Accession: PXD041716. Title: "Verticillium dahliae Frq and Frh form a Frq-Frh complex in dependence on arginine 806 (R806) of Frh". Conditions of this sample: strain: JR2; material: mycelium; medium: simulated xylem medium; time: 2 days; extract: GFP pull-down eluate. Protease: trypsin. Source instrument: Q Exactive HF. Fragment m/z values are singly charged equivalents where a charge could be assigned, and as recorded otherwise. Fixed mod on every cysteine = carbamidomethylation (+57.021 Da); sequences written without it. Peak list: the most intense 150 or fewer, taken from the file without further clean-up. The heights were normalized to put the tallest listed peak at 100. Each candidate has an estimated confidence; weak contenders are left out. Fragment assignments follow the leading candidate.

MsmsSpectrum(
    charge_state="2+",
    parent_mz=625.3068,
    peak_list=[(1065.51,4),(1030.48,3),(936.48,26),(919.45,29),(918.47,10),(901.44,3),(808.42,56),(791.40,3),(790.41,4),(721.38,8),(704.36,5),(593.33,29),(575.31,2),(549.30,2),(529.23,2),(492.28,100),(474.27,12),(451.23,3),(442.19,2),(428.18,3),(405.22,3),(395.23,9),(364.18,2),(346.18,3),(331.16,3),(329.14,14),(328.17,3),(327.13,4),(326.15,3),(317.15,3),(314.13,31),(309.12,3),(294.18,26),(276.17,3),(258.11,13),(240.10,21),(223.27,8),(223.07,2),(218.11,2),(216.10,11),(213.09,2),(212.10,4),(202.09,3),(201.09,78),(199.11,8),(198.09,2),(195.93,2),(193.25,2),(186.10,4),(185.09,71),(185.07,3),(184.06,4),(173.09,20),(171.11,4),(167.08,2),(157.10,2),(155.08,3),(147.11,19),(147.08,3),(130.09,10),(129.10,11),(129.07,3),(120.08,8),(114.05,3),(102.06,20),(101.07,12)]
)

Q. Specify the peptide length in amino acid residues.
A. 11 residues in total.

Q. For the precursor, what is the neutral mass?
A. It is 1248.599 Da, since (m/z − 1.00728) × 2 gives that value.

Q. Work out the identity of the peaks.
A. immonium Q (101.07), immonium E (102.06), b1 (114.05), immonium F (120.08), y1-H2O (129.10), y1-NH3 (130.09), y1 (147.11), a2 (157.10), b2-H2O (167.08), int. TP-CO (171.11), int. AE-CO (173.09), b2 (185.09), b2 M+1 (186.10), int. QS-H2O (198.09), int. TP (199.11), int. AE (201.09), int. AE M+1 (202.09), int. QS (216.10), int. EQ-H2O (240.10), int. EQ (258.11), y2-H2O (276.17), y2 (294.18), b3 (314.13), int. SQT (317.15), int. PTF-H2O (328.17), int. AEQ (329.14), int. PTF (346.18), y3 (395.23), b4 (442.19), y4-H2O (474.27), y4 (492.28), b5 (529.23), y5-H2O (575.31), y5 (593.33), y6-NH3 (704.36), y6 (721.38), y7-H2O (790.41), y7-NH3 (791.40), y7 (808.42), y8-H2O (918.47), y8-NH3 (919.45), y8 (936.48)

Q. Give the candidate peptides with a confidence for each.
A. [Acetyl]-AAEQSQTPTFK - almost certain, 99%

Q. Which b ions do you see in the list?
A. b1, b2, b3, b4 and b5.

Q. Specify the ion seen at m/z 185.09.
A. That peak, m/z 185.09, is b2: the first 2 residues (AA), charge 1+.

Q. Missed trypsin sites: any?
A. It has none.

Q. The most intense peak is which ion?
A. m/z 492.28, ion y4, the last 4 residues (PTFK), charge 1+.